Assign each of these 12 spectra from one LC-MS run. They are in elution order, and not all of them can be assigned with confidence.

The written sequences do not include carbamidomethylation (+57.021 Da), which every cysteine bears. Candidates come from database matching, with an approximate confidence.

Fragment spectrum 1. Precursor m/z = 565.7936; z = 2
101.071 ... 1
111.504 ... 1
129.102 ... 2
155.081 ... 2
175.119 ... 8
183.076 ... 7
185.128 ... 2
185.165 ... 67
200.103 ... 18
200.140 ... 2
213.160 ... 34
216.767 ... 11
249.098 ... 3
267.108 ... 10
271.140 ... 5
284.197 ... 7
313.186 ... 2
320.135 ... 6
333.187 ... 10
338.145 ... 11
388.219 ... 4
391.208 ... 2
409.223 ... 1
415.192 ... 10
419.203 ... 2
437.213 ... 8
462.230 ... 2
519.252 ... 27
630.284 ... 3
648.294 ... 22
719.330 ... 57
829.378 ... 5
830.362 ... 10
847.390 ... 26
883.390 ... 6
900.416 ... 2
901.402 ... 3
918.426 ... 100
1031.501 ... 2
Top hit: no peptide assigned

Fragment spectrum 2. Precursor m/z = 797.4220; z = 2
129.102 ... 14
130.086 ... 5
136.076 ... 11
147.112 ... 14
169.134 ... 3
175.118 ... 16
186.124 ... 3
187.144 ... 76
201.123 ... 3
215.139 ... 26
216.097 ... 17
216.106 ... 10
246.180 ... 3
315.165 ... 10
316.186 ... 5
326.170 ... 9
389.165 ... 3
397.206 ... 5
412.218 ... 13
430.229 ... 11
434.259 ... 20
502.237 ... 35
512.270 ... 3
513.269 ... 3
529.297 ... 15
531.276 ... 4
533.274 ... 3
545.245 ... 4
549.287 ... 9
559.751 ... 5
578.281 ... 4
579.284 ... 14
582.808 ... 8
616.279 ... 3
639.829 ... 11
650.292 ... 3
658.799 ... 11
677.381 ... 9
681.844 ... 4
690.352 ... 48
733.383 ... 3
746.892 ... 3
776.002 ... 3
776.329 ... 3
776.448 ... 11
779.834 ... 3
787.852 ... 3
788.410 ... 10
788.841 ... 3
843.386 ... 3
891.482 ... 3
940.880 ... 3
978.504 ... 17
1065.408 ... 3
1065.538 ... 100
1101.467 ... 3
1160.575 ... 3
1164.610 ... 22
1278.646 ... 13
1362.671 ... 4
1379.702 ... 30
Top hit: unidentified

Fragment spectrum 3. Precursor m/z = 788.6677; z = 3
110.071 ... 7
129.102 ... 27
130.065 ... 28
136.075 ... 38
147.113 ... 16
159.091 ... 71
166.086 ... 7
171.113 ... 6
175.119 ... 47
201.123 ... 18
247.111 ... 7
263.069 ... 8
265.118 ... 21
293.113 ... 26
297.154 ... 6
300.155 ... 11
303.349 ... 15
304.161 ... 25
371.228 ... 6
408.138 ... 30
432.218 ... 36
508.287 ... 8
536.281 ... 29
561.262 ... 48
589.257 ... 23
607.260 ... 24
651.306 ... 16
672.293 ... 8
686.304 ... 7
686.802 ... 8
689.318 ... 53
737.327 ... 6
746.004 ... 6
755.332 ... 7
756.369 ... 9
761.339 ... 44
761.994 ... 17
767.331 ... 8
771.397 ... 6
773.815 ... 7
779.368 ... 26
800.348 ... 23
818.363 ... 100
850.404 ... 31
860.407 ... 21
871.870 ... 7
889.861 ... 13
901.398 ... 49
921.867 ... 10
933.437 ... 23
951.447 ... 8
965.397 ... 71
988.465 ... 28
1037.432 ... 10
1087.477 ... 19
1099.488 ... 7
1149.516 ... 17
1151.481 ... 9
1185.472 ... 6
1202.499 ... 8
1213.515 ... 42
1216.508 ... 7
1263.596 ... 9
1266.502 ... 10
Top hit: IGEVHDGAATM[+15.9949]DWM[+15.9949]EQEQER (0.75)
Assignments: {"110.071": "H immonium", "159.091": "W immonium", "171.113": "b2", "175.119": "y1", "263.069": "internal M[+15.9949]D", "300.155": "b3", "304.161": "y2", "432.218": "y3", "508.287": "a5", "536.281": "b5", "561.262": "y4", "607.260": "b12(2+)", "651.306": "b6", "672.293": "y5-17", "689.318": "y5", "767.331": "parent-64(3+)", "773.815": "b14(2+)", "779.368": "b8", "800.348": "y6-18", "818.363": "y6", "850.404": "b9", "901.398": "y7-64", "933.437": "b10-18", "951.447": "b10", "965.397": "y7", "1087.477": "y8-64", "1149.516": "b12-64", "1151.481": "y8", "1202.499": "y9-64", "1213.515": "b12", "1266.502": "y9"}

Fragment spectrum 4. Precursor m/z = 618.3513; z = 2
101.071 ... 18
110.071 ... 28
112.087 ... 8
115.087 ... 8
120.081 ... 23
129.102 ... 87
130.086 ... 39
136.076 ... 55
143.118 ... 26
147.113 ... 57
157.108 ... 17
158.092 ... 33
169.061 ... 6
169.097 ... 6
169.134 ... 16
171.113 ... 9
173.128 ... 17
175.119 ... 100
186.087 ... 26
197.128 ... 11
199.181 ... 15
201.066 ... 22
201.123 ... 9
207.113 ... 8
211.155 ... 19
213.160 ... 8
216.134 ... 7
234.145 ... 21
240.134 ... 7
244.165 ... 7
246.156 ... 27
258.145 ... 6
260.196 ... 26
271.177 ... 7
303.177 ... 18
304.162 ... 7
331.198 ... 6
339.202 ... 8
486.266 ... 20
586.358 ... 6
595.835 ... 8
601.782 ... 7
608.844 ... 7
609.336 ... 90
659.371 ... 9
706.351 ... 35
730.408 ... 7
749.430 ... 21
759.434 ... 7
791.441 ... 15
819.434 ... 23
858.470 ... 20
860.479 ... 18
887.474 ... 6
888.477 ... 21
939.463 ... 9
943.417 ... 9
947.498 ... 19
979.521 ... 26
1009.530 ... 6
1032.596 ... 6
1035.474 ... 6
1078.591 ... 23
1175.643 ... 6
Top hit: RVTEYGLQLR isolated at M+1 (0.99)
Matched intensity: 41%
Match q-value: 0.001
Assignments: {"101.071": "Q immonium", "112.087": "R-17 immonium", "136.076": "Y immonium", "157.108": "y1-18", "158.092": "y1-17", "175.119": "y1", "271.177": "y2-17", "486.266": "b4", "608.844": "parent-18(2+)", "609.336": "parent-17(2+)", "706.351": "b6", "749.430": "y6", "791.441": "a7", "819.434": "b7", "947.498": "b8", "979.521": "y8", "1078.591": "y9"}

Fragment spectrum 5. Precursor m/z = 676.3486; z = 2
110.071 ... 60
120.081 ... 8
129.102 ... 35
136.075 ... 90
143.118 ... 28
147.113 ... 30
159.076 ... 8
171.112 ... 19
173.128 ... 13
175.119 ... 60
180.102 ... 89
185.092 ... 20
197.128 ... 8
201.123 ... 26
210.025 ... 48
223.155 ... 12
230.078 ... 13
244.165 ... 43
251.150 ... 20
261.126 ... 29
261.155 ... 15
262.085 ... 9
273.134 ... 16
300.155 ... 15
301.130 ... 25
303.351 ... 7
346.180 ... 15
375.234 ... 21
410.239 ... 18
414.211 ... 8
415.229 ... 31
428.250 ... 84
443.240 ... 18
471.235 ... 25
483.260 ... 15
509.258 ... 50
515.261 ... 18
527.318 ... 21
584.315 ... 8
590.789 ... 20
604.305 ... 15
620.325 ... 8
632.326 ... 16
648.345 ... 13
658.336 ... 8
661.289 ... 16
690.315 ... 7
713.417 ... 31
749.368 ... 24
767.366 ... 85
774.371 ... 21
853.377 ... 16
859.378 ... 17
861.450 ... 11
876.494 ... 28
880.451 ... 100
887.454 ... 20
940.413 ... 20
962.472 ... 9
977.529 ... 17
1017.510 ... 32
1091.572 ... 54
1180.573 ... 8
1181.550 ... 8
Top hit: GIYHLYNDTVR isolated at M+1 (0.99)
Matched intensity: 38%
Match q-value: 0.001
Assignments: {"110.071": "H immonium", "136.075": "Y immonium", "143.118": "a2", "171.112": "b2", "175.119": "y1", "375.234": "y3", "414.211": "internal IYH", "443.240": "a4", "471.235": "b4", "509.258": "y8(2+)", "584.315": "b5", "590.789": "y9(2+)", "604.305": "y5", "767.366": "y6", "880.451": "y7", "1017.510": "y8", "1180.573": "y9"}

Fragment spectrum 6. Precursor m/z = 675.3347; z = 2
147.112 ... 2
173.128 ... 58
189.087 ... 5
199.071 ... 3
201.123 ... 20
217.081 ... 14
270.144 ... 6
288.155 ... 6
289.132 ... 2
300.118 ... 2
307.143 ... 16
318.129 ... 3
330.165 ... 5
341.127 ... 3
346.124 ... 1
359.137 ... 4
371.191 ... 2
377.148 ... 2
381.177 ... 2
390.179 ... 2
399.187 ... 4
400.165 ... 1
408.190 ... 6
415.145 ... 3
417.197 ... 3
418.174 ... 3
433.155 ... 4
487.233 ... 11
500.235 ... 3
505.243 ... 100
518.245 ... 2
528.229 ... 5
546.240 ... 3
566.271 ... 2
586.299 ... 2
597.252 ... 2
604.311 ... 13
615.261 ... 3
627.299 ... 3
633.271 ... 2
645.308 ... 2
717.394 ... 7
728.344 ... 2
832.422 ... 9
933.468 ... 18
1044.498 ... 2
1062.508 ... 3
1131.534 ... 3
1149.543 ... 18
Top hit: none found

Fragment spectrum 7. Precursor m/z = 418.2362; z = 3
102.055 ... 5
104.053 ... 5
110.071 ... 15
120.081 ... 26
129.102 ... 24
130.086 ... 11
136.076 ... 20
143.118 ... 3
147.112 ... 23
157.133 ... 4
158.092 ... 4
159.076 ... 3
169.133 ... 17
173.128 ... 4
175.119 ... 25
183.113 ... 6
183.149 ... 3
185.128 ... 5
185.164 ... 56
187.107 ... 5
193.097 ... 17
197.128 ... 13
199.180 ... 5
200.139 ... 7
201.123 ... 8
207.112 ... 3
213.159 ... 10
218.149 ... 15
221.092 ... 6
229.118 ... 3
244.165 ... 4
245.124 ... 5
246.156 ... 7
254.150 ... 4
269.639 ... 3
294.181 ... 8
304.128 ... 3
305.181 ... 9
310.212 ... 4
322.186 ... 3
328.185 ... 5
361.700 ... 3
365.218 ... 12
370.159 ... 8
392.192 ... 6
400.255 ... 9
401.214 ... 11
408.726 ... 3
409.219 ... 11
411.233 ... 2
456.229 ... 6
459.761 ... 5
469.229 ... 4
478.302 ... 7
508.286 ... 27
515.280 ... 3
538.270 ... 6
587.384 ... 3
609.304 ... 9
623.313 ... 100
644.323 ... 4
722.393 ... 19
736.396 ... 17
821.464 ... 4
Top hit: GYIPVLAHPER isolated at M+1 (0.99)
Matched intensity: 24%
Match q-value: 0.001
Assignments: {"102.055": "E immonium", "110.071": "H immonium", "136.076": "Y immonium", "158.092": "y1-17", "175.119": "y1", "193.097": "a2", "221.092": "b2", "269.639": "y4(2+)", "310.212": "internal IPV", "322.186": "internal LAH", "361.700": "y6(2+)", "401.214": "y3", "411.233": "y7(2+)", "459.761": "y8(2+)", "538.270": "y4", "609.304": "y5", "722.393": "y6", "821.464": "y7"}

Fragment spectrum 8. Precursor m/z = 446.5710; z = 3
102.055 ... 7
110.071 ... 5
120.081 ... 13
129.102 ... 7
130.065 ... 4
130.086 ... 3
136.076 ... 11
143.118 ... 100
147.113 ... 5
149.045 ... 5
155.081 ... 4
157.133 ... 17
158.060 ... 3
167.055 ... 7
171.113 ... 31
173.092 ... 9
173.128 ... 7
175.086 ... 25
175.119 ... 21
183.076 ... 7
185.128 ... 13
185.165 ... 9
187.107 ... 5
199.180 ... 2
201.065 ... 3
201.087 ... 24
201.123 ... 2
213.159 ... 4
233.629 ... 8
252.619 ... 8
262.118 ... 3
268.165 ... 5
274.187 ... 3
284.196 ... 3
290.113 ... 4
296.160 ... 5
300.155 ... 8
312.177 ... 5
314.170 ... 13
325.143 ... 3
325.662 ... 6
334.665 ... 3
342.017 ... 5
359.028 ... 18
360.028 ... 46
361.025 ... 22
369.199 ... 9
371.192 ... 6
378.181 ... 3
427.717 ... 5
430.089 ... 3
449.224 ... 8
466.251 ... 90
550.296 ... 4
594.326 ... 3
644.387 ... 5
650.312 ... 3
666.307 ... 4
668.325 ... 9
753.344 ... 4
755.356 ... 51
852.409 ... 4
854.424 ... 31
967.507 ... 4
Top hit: GLEAIVSW[+15.9949]PGHR (0.90)
Matched intensity: 68%
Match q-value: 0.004
Assignments: {"102.055": "E immonium", "110.071": "H immonium", "143.118": "a2", "155.081": "internal PG", "157.133": "internal AI-28", "171.113": "b2", "173.092": "internal EA-28", "175.119": "y1", "183.076": "internal EA-18", "185.128": "internal AI", "185.165": "internal IV-28", "187.107": "internal VS", "201.087": "internal EA", "213.159": "internal IV", "233.629": "y4(2+)", "262.118": "internal SW[+15.9949]-28", "284.196": "internal AIV", "290.113": "internal SW[+15.9949]", "296.160": "internal LEA-18", "300.155": "b3", "312.177": "y2", "314.170": "internal LEA", "334.665": "y5(2+)", "369.199": "y3", "371.192": "b4", "378.181": "y6(2+)", "427.717": "y7(2+)", "449.224": "y4-17", "466.251": "y4", "668.325": "y5", "755.356": "y6", "854.424": "y7", "967.507": "y8"}

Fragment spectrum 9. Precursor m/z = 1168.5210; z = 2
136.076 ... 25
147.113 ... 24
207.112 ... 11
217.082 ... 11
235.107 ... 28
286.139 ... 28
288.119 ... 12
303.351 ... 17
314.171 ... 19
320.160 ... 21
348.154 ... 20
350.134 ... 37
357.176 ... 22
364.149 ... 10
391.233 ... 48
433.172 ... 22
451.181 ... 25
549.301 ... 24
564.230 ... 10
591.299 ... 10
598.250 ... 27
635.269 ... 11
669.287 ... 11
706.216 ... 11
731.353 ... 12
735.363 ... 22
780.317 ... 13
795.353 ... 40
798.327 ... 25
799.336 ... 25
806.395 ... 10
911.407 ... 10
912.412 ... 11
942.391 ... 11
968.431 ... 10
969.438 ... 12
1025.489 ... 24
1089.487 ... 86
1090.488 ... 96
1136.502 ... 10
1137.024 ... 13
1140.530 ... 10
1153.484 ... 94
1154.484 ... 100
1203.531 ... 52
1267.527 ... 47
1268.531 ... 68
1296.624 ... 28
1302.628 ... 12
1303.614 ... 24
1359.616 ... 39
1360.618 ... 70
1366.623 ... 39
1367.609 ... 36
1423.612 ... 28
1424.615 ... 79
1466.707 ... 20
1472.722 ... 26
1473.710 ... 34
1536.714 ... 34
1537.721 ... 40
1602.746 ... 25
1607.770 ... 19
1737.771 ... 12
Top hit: YADTFSELGVNPNMGM[+15.9949]SDLEK isolated at M+2 (0.85)
Matched intensity: 14%
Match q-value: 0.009
Assignments: {"136.076": "Y immonium", "147.113": "y1", "207.112": "a2", "235.107": "b2", "350.134": "b3", "433.172": "b4-18", "451.181": "b4", "591.299": "y5", "598.250": "b5", "731.353": "y7-64", "795.353": "y7"}

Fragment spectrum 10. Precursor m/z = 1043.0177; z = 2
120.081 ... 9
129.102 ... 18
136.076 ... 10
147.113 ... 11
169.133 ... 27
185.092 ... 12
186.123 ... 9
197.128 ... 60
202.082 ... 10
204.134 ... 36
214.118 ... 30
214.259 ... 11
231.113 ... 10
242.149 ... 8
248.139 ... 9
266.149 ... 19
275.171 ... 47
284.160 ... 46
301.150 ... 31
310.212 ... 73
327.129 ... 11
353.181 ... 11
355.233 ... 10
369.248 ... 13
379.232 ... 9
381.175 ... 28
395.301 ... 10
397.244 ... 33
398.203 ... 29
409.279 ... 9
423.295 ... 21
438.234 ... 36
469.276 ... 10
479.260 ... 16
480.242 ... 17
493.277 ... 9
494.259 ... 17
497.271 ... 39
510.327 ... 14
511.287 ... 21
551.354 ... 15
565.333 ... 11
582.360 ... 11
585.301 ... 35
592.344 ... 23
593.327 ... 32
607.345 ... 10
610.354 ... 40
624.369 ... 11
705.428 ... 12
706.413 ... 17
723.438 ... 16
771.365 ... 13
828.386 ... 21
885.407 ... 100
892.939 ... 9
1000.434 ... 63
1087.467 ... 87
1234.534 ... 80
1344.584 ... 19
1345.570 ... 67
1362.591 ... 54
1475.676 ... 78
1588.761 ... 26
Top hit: VNSPVIIQFSN[+0.9840]GGGEFYAGK (0.98)
Matched intensity: 89%
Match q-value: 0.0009
Assignments: {"120.081": "F immonium", "129.102": "y1-18", "136.076": "Y immonium", "147.113": "y1", "169.133": "internal PV-28", "185.092": "internal SP", "186.123": "a2", "197.128": "internal PV", "202.082": "internal NS", "204.134": "y2", "214.118": "b2", "242.149": "internal IQ", "266.149": "internal SPV-18", "275.171": "y3", "284.160": "internal SPV", "301.150": "b3", "310.212": "internal PVI", "355.233": "internal IIQ", "381.175": "b4-17", "397.244": "internal SPVI", "398.203": "b4", "423.295": "internal PVII", "438.234": "y4", "469.276": "a5", "479.260": "b5-18", "480.242": "b5-17", "497.271": "b5", "551.354": "internal PVIIQ", "582.360": "a6", "585.301": "y5", "592.344": "b6-18", "593.327": "b6-17", "610.354": "b6", "705.428": "b7-18", "706.413": "b7-17", "723.438": "b7", "771.365": "y7", "828.386": "y8", "885.407": "y9", "892.939": "y17(2+)", "1000.434": "y10", "1087.467": "y11", "1234.534": "y12", "1344.584": "y13-18", "1345.570": "y13-17", "1362.591": "y13", "1475.676": "y14", "1588.761": "y15"}

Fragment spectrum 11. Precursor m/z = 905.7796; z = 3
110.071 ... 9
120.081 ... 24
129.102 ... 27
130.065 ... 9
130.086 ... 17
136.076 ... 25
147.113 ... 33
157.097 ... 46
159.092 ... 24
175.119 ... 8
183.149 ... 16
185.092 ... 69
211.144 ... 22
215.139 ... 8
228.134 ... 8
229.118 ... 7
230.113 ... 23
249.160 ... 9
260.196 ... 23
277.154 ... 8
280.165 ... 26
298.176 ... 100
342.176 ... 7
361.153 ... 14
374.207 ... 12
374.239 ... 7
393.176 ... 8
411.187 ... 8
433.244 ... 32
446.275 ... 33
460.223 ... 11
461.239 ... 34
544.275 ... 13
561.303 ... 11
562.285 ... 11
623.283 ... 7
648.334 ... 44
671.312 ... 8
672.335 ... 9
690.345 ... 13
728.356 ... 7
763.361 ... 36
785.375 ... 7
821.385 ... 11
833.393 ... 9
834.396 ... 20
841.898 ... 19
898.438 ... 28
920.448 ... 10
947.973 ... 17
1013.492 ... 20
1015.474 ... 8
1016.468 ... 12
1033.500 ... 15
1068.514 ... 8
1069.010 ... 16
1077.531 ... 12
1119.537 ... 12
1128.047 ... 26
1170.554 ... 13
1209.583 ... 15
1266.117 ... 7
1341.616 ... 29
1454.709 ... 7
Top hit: SPLYTQMVLNNVGQ[+0.9840]YAATPGSDFLK (0.20) or SPLYTQMVLNN[+0.9840]VGQYAATPGSDFLK (0.10) or SPLYTQMVLN[+0.9840]NVGQYAATPGSDFLK (0.05)
Positional isomers that this scan does not fully resolve.
Assignments for the first candidate: {"120.081": "F immonium", "129.102": "y1-18", "130.086": "y1-17", "136.076": "Y immonium", "147.113": "y1", "157.097": "a2", "183.149": "internal PL-28", "185.092": "b2", "211.144": "internal PL", "228.134": "internal LN", "230.113": "internal TQ", "249.160": "internal LY-28", "260.196": "y2", "277.154": "internal LY", "280.165": "b3-18", "298.176": "b3", "342.176": "internal LNN", "361.153": "internal TQM", "374.207": "internal PLY", "393.176": "internal YTQ", "433.244": "a4", "460.223": "internal TQMV", "461.239": "b4", "544.275": "b5-18", "562.285": "b5", "648.334": "y6-18", "672.335": "b6-18", "690.345": "b6", "821.385": "b7", "833.393": "y16-17(2+)", "841.898": "y16(2+)", "898.438": "y17(2+)", "920.448": "b8", "947.973": "y18(2+)", "1013.492": "y19(2+)", "1068.514": "y20-18(2+)", "1069.010": "y20-17(2+)", "1077.531": "y20(2+)", "1119.537": "y21-17(2+)", "1128.047": "y21(2+)", "1209.583": "y22(2+)", "1266.117": "y23(2+)", "1454.709": "y14"}

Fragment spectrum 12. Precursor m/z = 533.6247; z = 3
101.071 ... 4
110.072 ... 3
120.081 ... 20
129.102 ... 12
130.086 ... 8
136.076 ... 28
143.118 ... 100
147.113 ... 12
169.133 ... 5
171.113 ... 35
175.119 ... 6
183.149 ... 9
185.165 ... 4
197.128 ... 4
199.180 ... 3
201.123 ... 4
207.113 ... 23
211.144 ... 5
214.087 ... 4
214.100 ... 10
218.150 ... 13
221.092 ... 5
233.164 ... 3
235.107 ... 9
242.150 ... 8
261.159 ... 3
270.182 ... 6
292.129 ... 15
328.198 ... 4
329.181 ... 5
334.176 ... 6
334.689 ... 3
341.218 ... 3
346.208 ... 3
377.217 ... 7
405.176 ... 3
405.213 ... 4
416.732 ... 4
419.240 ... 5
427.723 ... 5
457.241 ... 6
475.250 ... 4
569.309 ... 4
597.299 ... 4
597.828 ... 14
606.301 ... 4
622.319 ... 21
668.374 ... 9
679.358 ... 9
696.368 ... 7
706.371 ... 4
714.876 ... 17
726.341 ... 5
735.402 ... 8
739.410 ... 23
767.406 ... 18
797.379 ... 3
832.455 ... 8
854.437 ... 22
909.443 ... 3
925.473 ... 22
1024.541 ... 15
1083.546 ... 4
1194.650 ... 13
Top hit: no confident match

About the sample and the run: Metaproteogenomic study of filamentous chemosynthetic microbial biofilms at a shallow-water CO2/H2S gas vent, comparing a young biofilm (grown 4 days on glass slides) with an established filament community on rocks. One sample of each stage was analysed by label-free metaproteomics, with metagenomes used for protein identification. Enzyme: trypsin.